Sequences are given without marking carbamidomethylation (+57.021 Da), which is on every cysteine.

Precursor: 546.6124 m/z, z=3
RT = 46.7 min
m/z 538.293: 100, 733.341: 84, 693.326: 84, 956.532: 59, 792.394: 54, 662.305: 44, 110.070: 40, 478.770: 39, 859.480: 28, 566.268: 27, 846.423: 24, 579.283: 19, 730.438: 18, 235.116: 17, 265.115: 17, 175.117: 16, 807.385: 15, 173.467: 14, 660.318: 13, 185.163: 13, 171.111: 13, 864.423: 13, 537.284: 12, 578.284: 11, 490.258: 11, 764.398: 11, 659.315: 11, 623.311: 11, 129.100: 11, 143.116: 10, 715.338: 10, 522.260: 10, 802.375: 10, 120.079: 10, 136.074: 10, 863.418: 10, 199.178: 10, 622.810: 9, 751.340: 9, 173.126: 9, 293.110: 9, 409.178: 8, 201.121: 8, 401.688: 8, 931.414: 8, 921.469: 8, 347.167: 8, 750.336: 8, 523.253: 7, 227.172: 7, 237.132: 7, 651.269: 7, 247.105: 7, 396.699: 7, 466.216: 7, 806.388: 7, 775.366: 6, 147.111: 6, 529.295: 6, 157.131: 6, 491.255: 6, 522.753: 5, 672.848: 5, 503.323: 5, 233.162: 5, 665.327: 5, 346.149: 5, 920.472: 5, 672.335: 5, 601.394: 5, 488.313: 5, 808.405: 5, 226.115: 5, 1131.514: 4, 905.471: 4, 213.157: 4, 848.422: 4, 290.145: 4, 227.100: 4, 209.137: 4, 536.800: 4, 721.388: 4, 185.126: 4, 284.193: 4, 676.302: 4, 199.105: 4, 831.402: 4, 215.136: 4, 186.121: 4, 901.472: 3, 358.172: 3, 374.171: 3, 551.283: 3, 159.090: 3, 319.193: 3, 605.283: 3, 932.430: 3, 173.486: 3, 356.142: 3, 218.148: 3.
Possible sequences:
#1 HVGDLGNVIAGDNGTAK | confident, 99%
Modified residues: none; Formula: C68H112N22O25; Mass error: -0.9 ppm; Matched intensity: 47%; Backbone bonds with an ion: 13 of 16; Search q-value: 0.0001
Annotated peaks: imm(H) = 110.07, y1-H2O+ = 129.10, internal-LG-CO = 143.12, y1+ = 147.11, internal-IA-CO = 157.13, internal-LG = 171.11, internal-IA = 185.13, internal-VI-CO = 185.16, y2-NH3+ = 201.12, a2+ = 209.14, internal-VI = 213.16, y2+ = 218.15, b2+ = 237.13, internal-VIA = 284.19, b6++ = 290.15, y3+ = 319.19, b7++ = 347.17, y8-H2O++ = 358.17, b8++ = 396.70, b4+ = 409.18, y5+ = 490.26, b5+ = 522.26, b12-NH3++ = 566.27, b6+ = 579.28, y6+ = 605.28, b14++ = 660.32, y7+ = 662.31, a7+ = 665.33, b7-NH3+ = 676.30, b7+ = 693.33, y8-H2O+ = 715.34, y8+ = 733.34, a8+ = 764.40, b8-NH3+ = 775.37, b8+ = 792.39, y9+ = 846.42, b9+ = 905.47

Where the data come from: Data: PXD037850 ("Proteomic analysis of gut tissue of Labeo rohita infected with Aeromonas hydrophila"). The sample comes from Labeo rohita. Sample conditions: material: intestine tissue; treatment: vehicle (PBS injection); time: 48 hours post infection. Enzyme used for proteolysis: trypsin. For these measurements the instrument was Orbitrap Fusion and fragmentation was done by HCD.